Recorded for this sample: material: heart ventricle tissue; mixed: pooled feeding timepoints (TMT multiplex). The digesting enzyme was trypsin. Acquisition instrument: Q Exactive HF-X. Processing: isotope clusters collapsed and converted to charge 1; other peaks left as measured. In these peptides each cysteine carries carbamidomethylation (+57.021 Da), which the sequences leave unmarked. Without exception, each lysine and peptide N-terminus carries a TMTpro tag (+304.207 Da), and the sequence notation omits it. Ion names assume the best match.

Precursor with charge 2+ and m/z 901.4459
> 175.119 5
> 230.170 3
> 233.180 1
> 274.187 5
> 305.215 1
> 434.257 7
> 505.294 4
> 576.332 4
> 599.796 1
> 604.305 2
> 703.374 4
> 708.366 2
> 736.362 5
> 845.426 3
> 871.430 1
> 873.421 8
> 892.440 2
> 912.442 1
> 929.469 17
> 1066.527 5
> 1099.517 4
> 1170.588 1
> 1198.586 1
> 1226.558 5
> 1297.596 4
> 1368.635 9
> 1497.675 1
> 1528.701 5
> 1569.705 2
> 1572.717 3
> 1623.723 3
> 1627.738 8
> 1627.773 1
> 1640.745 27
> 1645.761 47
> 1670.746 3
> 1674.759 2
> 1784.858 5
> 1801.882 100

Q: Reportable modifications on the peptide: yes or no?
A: No.

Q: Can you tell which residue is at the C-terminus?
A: R, that is, arginine.

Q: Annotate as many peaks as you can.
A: 175.119 is y1+ | 274.187 is y2+ | 305.215 is cleaved tag | 434.257 is b1+ | 505.294 is b2+ | 576.332 is b3+ | 599.796 is b8++ | 604.305 is y5+ | 703.374 is y6+ | 708.366 is a4+ | 736.362 is b4+ | 845.426 is a5+ | 873.421 is b5+ | 892.440 is parent-H2O++ | 912.442 is y8-NH3+ | 929.469 is y8+ | 1066.527 is y9+ | 1099.517 is b7+ | 1170.588 is a8+ | 1198.586 is b8+ | 1226.558 is y10+ | 1297.596 is y11+ | 1368.635 is y12+ | 1528.701 is b11+ | 1627.773 is b12+ | 1801.882 is parent+

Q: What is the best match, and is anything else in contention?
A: EAACHPEVSNEVR, probability 0.99

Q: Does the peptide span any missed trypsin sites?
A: No missed cleavages.

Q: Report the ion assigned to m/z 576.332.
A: m/z 576.332 is assigned as b3+, that is, the first 3 residues (EAA), charge 1+.

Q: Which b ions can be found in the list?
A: b1, b2, b3, b4, b5, b7, b8, b11 and b12.